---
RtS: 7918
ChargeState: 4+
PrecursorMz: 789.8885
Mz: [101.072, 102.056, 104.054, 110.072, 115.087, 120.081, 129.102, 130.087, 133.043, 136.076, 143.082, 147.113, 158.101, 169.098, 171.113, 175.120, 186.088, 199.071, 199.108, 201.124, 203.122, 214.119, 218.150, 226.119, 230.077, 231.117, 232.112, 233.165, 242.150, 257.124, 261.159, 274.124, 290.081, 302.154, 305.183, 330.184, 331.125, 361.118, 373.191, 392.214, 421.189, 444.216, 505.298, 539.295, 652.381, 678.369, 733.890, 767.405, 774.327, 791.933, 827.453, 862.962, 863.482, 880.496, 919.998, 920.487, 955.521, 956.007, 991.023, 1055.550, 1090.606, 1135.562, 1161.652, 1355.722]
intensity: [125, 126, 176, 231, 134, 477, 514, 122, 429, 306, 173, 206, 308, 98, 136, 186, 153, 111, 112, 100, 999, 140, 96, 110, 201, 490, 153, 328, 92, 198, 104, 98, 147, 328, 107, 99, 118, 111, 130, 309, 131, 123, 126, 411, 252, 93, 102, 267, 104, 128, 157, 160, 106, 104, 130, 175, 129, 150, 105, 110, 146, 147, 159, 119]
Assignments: 147.113 y1 +K, 218.150 y2 +A, 305.183 y3 +S, 392.214 y4 +S, 505.298 y5 +I, 1090.606 y10, 1161.652 y11 +A, 1355.722 y13 +GH, 678.369 y13++, 791.933 y15++ +VQ, 827.453 y16++ +A, 862.962 y17++ +A, 919.998 y18++ +N, 991.023 y20++ +AA, 1055.550 y21++ +E, 1135.562 y22++ +C[Carbamidomethyl], 231.117 b2 +MV, 302.154 b3 +A, 373.191 b4 +A, 129.102 y1-H2O, 130.087 y1-NH3, 201.124 y2-NH3, 733.890 y14-NH3++, 203.122 a2, 115.087 internal-AA-CO, 143.082 internal-AA, 171.113 internal-VA, 186.088 internal-AN, 214.119 internal-AAA, 230.077 internal-N[Deamidated]N, 242.150 internal-VAA, 257.124 internal-AAN, 274.124 internal-LC[Carbamidomethyl], 290.081 internal-C[Carbamidomethyl]E, 331.125 internal-TN[Deamidated]N, 361.118 internal-C[Carbamidomethyl]EA, 101.072 Imm-Q, 102.056 Imm-E, 104.054 Imm-M, 110.072 Imm-H, 133.043 Imm-C(cam)
Peptide call: MVAAATN[Deamidated]NLC[Carbamidomethyl]EAANAAVQGHASQEKLISSAK
Estimated probability: 60%
Alternative assignments: MVAAATNN[Deamidated]LC[Carbamidomethyl]EAANAAVQGHASQEKLISSAK [35%]
Source protein: Talin-1 (TLN1, Q9Y490) | Protein positions: 2399-2429 | Organism: Homo sapiens | Neutral mass: 3155.525 Da

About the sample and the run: The sample comes from Homo sapiens. Sample conditions: material: peripheral blood mononuclear cells; treatment: inflammatory stimulation; extract: cytoplasmic protein fraction; method: Q Exactive, shotgun LC-MS/MS. The enzyme used for digestion was trypsin. Peptide fragmentation: HCD.